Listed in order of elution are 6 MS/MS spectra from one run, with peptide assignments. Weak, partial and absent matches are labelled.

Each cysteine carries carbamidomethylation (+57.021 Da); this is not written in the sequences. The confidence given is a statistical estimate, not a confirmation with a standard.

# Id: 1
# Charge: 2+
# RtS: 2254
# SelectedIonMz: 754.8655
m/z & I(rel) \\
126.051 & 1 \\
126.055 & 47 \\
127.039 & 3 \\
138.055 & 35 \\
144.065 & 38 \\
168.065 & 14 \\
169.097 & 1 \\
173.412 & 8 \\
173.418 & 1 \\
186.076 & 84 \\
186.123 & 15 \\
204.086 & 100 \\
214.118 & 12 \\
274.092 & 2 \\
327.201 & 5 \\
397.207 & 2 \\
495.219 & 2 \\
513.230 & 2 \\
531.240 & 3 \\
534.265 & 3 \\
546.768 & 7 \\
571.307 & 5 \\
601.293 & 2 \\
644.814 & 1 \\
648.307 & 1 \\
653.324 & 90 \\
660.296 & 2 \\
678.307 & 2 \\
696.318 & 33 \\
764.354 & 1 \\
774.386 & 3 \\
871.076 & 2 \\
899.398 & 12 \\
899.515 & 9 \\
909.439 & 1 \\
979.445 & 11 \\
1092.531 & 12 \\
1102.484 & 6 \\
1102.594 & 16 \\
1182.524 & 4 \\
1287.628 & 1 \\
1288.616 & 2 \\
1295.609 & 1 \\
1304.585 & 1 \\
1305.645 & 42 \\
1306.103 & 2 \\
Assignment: NVISQTEHSYK, carrying O-linked sugar of composition HexNAc1 (+203.079 Da) at an undetermined site 90%
Peak labels:
mz,ion
397.207,y3 +SYK
534.265,y4 +H
764.354,y6 +TE
979.445,y8 +SQ
1092.531,y9 +I
546.768,y9^2
214.118,b2 +NV
327.201,b3 +I
909.439,b8
186.123,a2
138.055,ox HexNAc fragment
144.065,ox HexNAc fragment
168.065,ox HexNAc-2H2O
186.076,ox HexNAc-H2O
204.086,ox HexNAc
653.324,Y0^2
1305.645,Y0

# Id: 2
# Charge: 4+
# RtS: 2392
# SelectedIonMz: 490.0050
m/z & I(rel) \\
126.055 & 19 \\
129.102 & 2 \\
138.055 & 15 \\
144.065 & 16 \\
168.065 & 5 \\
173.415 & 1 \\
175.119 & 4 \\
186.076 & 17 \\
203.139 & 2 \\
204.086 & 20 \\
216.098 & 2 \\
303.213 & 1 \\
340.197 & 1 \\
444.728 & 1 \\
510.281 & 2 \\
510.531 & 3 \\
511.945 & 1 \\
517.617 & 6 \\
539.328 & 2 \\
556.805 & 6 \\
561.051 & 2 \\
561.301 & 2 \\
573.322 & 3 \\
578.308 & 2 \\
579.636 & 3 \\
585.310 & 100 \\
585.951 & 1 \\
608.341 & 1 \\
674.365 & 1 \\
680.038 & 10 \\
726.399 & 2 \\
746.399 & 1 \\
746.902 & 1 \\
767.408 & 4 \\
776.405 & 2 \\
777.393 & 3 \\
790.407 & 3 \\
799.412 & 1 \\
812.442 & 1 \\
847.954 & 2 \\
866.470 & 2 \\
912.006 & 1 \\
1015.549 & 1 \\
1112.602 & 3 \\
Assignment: not identified

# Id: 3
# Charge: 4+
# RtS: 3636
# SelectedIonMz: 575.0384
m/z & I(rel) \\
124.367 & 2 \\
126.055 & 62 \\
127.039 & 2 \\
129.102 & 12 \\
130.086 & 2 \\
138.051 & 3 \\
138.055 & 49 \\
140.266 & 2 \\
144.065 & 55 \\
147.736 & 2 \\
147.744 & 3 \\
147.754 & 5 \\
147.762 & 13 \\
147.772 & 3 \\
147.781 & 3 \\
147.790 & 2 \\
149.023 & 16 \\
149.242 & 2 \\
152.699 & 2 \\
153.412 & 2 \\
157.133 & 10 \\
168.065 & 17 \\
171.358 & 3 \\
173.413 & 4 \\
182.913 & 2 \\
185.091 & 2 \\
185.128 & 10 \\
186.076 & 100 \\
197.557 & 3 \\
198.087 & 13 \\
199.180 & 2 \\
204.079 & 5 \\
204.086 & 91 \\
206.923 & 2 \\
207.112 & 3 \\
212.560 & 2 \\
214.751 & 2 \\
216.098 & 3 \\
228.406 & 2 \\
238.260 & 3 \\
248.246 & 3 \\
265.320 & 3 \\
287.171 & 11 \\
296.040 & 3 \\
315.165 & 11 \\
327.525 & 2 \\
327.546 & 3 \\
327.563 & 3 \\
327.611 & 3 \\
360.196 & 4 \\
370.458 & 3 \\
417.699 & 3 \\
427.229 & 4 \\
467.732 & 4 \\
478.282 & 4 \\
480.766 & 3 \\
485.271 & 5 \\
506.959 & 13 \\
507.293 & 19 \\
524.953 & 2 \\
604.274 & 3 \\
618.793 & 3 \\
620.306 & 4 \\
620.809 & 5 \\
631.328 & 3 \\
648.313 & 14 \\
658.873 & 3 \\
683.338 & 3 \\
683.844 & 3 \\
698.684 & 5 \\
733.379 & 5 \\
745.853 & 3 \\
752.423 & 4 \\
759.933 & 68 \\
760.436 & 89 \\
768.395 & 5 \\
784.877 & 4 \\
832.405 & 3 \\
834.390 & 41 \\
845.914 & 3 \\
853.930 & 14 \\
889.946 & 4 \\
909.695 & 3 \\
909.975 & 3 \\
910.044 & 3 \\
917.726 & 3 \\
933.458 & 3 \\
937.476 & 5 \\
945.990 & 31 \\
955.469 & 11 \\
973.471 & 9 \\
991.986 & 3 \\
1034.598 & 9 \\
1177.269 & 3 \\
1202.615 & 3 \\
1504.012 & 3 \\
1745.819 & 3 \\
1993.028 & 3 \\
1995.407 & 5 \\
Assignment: LAGNAVYTKPSFTQEHK plus O-linked sugar of composition HexNAc2 (+406.159 Da), site not determined 90%
Peak labels:
mz,ion
207.112,y3^2 +EHK
973.471,y8
1202.615,y10 +TK
683.338,y11^2 +Y
768.395,y13^2 +AV
853.930,y15^2 +GN
185.128,b2 +LA
427.229,b5 +GNA
129.102,y1-H2O
130.086,y1-NH3
955.469,y8-H2O
157.133,a2
138.055,ox HexNAc fragment
144.065,ox HexNAc fragment
168.065,ox HexNAc-2H2O
186.076,ox HexNAc-H2O
204.086,ox HexNAc
698.684,Y1^3
945.990,Y0^2
185.091,internal-PS
683.844,y11^2 M+1

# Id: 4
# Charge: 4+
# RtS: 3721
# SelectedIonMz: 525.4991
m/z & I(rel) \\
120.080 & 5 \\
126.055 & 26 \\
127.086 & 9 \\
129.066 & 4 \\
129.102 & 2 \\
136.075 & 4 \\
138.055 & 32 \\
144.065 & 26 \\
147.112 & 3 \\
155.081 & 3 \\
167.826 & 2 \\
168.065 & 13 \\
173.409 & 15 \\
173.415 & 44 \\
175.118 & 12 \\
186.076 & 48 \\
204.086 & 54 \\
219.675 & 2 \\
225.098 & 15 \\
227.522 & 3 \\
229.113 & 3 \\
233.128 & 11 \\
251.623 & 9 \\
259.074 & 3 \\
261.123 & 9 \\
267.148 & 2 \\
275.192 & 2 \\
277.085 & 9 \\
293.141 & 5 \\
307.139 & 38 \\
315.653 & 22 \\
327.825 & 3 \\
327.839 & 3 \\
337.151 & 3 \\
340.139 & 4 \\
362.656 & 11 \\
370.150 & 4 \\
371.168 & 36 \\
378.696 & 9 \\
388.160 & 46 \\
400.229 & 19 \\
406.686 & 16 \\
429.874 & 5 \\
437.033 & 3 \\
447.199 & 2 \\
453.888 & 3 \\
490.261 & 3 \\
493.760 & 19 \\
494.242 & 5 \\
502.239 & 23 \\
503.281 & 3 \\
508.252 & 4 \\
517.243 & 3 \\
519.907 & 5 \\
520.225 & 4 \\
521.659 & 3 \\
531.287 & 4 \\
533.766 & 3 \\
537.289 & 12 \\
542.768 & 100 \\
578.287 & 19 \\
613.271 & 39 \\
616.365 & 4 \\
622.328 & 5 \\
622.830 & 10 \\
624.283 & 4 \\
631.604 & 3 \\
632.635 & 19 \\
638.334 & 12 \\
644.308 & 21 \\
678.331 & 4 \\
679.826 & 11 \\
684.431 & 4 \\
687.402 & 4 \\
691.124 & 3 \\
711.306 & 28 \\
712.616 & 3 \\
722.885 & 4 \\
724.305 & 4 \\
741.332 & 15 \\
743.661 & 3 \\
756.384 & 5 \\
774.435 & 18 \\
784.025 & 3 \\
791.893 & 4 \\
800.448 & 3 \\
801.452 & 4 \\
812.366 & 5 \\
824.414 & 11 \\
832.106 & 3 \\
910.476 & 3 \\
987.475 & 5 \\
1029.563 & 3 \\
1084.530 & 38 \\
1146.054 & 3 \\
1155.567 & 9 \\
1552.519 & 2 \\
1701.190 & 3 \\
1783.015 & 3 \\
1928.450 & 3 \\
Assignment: HSYPQQAPYWTHPQR + O-linked sugar of composition HexNAc1 (+203.079 Da) (site open) 90%
Peak labels:
mz,ion
175.118,y1 +R
400.229,y3 +PQ
537.289,y4 +H
638.334,y5 +T
824.414,y6 +W
987.475,y7 +Y
494.242,y7^2
1084.530,y8 +P
542.768,y8^2
1155.567,y9 +A
578.287,y9^2
225.098,b2 +HS
388.160,b3 +Y
613.271,b5 +PQ
307.139,b5^2
741.332,b6 +Q
371.168,b6^2
812.366,b7 +A
406.686,b7^2
533.766,y8-H2O^2
370.150,b3-H2O
724.305,b6-NH3
362.656,b6-NH3^2
138.055,ox HexNAc fragment
144.065,ox HexNAc fragment
168.065,ox HexNAc-2H2O
186.076,ox HexNAc-H2O
204.086,ox HexNAc
632.635,Y0^3
233.128,internal-YP-CO
261.123,internal-YP
447.199,internal-PYW
136.075,imm(Y)

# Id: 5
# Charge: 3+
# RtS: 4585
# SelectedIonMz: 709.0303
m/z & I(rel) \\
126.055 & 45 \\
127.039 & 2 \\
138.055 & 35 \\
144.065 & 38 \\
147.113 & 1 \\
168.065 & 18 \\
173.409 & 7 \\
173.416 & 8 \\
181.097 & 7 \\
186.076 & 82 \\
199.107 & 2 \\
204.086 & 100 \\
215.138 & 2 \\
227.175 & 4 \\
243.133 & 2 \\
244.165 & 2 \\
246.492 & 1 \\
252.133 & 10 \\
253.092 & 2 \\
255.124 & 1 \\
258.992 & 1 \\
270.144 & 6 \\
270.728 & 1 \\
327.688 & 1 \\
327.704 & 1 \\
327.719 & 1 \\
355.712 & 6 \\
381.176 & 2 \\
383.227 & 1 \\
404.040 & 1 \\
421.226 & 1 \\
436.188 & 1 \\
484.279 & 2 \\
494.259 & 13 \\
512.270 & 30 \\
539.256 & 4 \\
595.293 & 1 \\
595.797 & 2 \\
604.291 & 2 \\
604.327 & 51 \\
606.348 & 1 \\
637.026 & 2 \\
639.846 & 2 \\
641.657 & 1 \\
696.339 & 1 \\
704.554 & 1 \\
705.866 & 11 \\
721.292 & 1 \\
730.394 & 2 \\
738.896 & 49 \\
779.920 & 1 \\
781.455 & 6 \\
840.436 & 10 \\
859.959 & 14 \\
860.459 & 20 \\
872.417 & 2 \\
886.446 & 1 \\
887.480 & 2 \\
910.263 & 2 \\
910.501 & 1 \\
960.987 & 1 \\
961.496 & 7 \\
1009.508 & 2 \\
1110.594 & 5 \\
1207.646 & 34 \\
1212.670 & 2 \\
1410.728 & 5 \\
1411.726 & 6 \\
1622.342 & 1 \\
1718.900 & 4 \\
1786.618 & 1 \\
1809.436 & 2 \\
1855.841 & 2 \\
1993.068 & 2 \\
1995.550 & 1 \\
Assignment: LEPTAPPTMAPGLAQPK plus O-linked sugar of composition HexNAc2 (+406.159 Da), site not determined 90%
Peak labels:
mz,ion
147.113,y1 +K
244.165,y2 +P
355.712,y7^2
781.455,y8 +A
1110.594,y11 +PTM
1207.646,y12 +P
604.327,y12^2
639.846,y13^2 +A
738.896,y15^2 +PT
243.133,b2 +LE
512.270,b5 +PTA
1009.508,b10
494.259,b5-H2O
215.138,a2
138.055,ox HexNAc fragment
144.065,ox HexNAc fragment
168.065,ox HexNAc-2H2O
186.076,ox HexNAc-H2O
204.086,ox HexNAc
859.959,Y0^2
961.496,Y1^2
1718.900,Y0
181.097,internal-PT-H2O
199.107,internal-PT
252.133,internal-PTA-H2O
270.144,internal-PTA
595.293,internal-PPTMAP
860.459,Y0^2 M+1

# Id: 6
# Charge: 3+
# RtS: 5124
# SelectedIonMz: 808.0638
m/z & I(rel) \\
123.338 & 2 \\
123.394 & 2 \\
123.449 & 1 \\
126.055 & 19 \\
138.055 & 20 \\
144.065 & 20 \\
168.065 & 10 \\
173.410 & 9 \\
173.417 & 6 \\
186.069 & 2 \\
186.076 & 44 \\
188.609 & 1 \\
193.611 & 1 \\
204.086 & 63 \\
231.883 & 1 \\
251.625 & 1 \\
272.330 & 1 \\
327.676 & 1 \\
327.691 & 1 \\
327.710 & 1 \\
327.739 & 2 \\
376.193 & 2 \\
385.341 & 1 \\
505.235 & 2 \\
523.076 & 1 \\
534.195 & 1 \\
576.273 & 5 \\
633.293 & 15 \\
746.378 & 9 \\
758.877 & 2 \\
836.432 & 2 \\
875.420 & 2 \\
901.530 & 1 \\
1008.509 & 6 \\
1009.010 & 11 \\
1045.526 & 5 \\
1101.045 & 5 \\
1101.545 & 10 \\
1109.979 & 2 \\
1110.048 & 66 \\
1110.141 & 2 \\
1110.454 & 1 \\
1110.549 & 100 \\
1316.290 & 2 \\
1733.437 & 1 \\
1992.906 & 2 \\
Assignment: not identified

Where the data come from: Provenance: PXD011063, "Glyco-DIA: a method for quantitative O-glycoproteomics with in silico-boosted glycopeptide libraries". The sample material stems from Homo sapiens. Method development for quantitative O-glycoproteomics using data-independent acquisition with a spectral library of core1 O-glycopeptides built from cell lines and human serum. Sample conditions: material: cells; extract: tryptic digest, VVA lectin enrichment (Tn glycopeptides). Proteolysis: trypsin. Instrument used: Orbitrap Fusion. Fragmentation used: HCD.